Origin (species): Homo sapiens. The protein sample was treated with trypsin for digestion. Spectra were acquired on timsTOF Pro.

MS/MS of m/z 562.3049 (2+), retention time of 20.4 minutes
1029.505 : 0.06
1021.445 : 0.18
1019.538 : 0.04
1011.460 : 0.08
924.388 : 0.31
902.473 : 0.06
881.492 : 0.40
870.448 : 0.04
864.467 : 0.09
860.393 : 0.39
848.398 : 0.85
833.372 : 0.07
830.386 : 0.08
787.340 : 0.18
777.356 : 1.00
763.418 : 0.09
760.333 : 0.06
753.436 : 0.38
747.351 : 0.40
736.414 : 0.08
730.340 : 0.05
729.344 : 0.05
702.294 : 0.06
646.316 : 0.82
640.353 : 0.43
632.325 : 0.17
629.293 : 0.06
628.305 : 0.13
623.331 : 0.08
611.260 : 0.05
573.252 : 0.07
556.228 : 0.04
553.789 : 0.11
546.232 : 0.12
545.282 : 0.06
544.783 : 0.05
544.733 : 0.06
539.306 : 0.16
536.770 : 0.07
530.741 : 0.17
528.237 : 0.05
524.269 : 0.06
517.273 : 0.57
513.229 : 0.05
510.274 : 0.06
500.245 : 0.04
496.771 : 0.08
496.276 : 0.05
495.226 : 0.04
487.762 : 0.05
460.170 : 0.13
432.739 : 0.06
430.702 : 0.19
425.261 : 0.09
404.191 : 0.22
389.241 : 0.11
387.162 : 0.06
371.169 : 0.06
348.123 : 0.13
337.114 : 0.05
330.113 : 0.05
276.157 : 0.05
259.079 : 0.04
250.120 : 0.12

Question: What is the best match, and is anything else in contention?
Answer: NQQLTNHIR
How sure: 99%
Alternative assignments: none

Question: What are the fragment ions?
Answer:
425.261 y3
539.306 y4
640.353 y5
753.436 y6
881.492 y7
371.169 b3
623.331 y5-NH3
736.414 y6-NH3
864.467 y7-NH3
432.739 y7-NH3++
496.276 y8-H2O++
496.771 y8-NH3++
553.789 parent-NH3++

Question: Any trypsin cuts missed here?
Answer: Zero missed sites.

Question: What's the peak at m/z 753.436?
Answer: The signal at m/z 753.436 corresponds to y6, namely the last 6 residues (LTNHIR), charge 1+.